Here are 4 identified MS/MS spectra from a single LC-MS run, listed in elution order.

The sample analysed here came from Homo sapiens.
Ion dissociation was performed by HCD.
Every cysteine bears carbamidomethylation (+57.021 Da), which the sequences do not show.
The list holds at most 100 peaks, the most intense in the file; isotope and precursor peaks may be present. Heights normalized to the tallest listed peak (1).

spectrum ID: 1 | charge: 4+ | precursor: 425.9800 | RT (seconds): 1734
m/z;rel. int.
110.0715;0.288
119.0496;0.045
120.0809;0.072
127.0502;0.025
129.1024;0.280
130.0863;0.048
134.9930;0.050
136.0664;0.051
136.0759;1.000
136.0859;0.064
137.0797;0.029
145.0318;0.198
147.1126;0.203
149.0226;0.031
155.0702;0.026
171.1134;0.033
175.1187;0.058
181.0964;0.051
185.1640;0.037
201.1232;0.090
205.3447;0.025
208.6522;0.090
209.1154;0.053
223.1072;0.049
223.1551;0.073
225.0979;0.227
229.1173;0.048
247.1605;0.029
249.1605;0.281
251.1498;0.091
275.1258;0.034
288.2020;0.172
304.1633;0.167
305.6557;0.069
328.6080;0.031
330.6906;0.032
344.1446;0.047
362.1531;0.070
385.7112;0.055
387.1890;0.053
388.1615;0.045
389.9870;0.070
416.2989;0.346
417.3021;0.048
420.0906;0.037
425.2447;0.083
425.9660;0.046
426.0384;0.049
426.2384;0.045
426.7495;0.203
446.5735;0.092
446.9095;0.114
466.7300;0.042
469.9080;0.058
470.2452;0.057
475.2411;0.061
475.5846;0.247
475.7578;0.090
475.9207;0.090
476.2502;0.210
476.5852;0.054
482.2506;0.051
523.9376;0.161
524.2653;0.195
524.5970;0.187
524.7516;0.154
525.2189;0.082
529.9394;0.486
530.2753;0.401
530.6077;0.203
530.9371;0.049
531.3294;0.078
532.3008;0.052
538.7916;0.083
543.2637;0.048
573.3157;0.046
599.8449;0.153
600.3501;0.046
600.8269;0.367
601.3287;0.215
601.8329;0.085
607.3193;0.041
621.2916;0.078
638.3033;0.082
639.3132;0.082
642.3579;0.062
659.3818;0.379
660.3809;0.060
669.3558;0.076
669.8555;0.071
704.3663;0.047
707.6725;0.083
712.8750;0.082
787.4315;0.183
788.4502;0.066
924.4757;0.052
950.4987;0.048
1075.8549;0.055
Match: IYSHHIYQQDLRK (prob. 99%)
Share of listed intensity explained: 62% | Bond coverage: 10 of 12 | Neutral mass: 1699.891 Da
Peak annotations: 147.1126 y1, 416.2989 y3, 208.6522 y3 2+, 531.3294 y4, 659.3818 y5, 950.4987 y7, 475.7578 y7 2+, 532.3008 y8 2+, 600.8269 y9 2+, 669.3558 y10 2+, 446.5735 y10 3+, 712.8750 y11 2+, 475.5846 y11 3+, 529.9394 y12 3+, 638.3033 b5, 129.1024 y1-H2O, 130.0863 y1-NH3, 642.3579 y5-NH3, 385.7112 y6-NH3 2+, 704.3663 y11-NH3 2+, 249.1605 a2, 201.1232 int DL-CO, 223.1551 int HI-CO, 225.0979 int SH, 229.1173 int DL, 251.1498 int HI, 275.1258 int HH, 388.1615 int YSH, 475.2411 int SHHI, 525.2189 int YSHH, 110.0715 imm. H, 136.0759 imm. Y, 137.0797 imm. Y M+1, 417.3021 y3 M+1, 446.9095 y10 3+ M+1, 475.9207 y11 3+ M+1, 530.2753 y12 3+ M+1, 530.6077 y12 3+ M+2, 530.9371 y12 3+ M+3, 601.3287 y9 2+ M+1, 601.8329 y9 2+ M+2, 660.3809 y5 M+1, 669.8555 y10 2+ M+1

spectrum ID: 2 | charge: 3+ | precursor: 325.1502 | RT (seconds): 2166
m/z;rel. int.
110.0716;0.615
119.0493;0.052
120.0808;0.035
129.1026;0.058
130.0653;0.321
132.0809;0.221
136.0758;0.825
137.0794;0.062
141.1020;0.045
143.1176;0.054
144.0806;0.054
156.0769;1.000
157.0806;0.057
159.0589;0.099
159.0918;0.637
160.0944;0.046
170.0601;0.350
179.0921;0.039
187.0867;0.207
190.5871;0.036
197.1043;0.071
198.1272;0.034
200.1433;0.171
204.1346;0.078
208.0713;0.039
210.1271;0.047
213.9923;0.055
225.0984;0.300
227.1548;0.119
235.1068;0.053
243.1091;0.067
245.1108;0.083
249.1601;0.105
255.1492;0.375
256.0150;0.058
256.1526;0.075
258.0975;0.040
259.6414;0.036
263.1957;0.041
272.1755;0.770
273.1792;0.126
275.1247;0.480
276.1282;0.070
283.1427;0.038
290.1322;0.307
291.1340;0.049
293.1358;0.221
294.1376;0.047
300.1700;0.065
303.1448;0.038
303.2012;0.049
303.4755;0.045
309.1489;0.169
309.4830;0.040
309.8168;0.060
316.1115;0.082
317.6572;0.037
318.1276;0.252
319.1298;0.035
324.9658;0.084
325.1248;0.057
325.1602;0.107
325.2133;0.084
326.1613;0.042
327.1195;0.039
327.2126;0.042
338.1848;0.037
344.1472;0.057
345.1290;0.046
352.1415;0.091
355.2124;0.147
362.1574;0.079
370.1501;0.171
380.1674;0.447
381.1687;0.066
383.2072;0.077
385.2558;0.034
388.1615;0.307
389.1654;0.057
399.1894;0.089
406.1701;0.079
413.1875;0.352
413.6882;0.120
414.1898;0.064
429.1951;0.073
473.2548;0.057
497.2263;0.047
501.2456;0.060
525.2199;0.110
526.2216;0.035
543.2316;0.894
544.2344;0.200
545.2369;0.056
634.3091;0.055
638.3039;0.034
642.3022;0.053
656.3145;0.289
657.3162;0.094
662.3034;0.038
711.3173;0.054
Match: MWIYSHH (prob. 98%)
Share of listed intensity explained: 62% | Bond coverage: 5 of 6 | Neutral mass: 972.429 Da
Peak annotations: 156.0769 y1, 293.1358 y2, 380.1674 y3, 190.5871 y3 2+, 543.2316 y4, 656.3145 y5, 318.1276 b2, 275.1247 y2-H2O, 362.1574 y3-H2O, 525.2199 y4-H2O, 638.3039 y5-H2O, 290.1322 a2, 197.1043 int SH-CO, 225.0984 int SH, 272.1755 int WI-CO, 300.1700 int WI, 370.1501 int YSH-H2O, 388.1615 int YSH, 501.2456 int IYSH, 110.0716 imm. H, 136.0758 imm. Y, 159.0918 imm. W, 137.0794 imm. Y M+1, 157.0806 y1 M+1, 160.0944 imm. W M+1, 273.1792 int WI-CO M+1, 276.1282 y2-H2O M+1, 291.1340 a2 M+1, 294.1376 y2 M+1, 319.1298 b2 M+1, 381.1687 y3 M+1, 389.1654 int YSH M+1, 526.2216 y4-H2O M+1, 544.2344 y4 M+1, 545.2369 y4 M+2, 657.3162 y5 M+1

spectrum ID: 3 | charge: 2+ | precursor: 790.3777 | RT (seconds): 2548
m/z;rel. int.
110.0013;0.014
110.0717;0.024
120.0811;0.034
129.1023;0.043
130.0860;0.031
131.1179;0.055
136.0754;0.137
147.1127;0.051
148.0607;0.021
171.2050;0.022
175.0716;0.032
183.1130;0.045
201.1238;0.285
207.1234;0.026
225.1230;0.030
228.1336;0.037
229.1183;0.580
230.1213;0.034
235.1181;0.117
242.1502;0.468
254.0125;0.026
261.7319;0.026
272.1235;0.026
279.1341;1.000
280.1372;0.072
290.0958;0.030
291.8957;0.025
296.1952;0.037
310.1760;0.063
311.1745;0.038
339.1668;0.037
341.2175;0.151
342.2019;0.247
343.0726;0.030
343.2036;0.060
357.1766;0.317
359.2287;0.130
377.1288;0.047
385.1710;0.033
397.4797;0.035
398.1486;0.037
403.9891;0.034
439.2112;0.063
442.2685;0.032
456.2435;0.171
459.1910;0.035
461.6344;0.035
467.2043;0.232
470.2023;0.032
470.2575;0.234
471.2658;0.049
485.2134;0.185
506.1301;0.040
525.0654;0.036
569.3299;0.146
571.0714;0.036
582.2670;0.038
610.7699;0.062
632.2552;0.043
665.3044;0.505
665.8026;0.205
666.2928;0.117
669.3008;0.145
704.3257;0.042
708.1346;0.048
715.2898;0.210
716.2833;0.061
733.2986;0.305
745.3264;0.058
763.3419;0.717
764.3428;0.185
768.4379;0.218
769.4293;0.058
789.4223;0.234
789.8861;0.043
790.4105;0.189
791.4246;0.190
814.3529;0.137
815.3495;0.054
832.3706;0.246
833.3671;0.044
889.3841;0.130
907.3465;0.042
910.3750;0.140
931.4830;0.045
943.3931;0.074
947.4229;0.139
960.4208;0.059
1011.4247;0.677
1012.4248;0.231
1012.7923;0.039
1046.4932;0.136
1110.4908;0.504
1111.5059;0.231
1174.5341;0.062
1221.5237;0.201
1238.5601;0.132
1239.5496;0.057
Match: IDLQVTM[Oxidation]PHSYPY (prob. 99%)
Share of listed intensity explained: 59% | Bond coverage: 8 of 12 | Neutral mass: 1578.741 Da
Peak annotations: 279.1341 y2, 666.2928 y5, 763.3419 y6, 910.3750 y7, 1011.4247 y8, 1110.4908 y9, 1238.5601 y10, 229.1183 b2, 342.2019 b3, 470.2575 b4, 569.3299 b5, 745.3264 y6-H2O, 947.4229 y8-CH4SO, 1046.4932 y9-CH4SO, 1221.5237 y10-NH3, 610.7699 y10-H2O 2+, 201.1238 a2, 442.2685 a4, 207.1234 int PH-CO, 228.1336 int QV, 235.1181 int PH, 242.1502 int LQ, 341.2175 int LQV, 357.1766 int DLQ, 456.2435 int DLQV, 485.2134 int PHSY, 582.2670 int PHSYP, 110.0717 imm. H, 136.0754 imm. Y, 230.1213 b2 M+1, 280.1372 y2 M+1, 343.2036 b3 M+1, 764.3428 y6 M+1, 1012.4248 y8 M+1

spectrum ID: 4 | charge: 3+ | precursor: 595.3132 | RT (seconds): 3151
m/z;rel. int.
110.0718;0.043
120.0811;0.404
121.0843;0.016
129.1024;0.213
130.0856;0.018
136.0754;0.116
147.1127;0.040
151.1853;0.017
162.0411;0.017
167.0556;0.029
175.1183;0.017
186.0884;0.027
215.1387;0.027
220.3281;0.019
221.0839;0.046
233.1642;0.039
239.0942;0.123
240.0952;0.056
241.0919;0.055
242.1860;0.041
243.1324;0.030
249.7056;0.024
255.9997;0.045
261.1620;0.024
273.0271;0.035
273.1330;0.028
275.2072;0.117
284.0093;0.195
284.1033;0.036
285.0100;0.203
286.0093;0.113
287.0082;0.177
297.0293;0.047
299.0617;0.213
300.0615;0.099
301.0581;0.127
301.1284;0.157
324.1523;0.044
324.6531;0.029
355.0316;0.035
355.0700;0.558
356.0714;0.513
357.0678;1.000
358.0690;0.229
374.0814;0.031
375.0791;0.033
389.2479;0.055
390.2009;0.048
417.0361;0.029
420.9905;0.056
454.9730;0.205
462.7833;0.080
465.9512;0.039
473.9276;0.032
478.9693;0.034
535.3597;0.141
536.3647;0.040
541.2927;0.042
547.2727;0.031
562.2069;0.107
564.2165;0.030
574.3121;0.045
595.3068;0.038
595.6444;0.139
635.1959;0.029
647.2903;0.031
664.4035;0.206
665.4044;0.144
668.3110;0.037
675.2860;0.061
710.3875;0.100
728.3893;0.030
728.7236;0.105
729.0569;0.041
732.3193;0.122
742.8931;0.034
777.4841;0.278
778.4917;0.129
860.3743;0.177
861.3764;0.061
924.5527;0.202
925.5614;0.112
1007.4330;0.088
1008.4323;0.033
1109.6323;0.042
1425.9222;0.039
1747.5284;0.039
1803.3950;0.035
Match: YHM[Oxidation]NLGQFLEFLKK (prob. 99%)
Share of listed intensity explained: 38% | Bond coverage: 10 of 13 | Neutral mass: 1782.918 Da
Peak annotations: 147.1127 y1, 275.2072 y2, 535.3597 y4, 664.4035 y5, 777.4841 y6, 389.2479 y6 2+, 924.5527 y7, 462.7833 y7 2+, 1109.6323 y9, 301.1284 b2, 562.2069 b4, 675.2860 b5, 732.3193 b6, 860.3743 b7, 1007.4330 b8, 129.1024 y1-H2O, 130.0856 y1-NH3, 668.3110 b6-CH4SO, 273.1330 a2, 595.3068 precursor 3+, 390.2009 int FLE, 110.0718 imm. H, 120.0811 imm. F, 136.0754 imm. Y, 121.0843 imm. F M+1, 536.3647 y4 M+1, 665.4044 y5 M+1, 778.4917 y6 M+1, 861.3764 b7 M+1, 925.5614 y7 M+1, 1008.4323 b8 M+1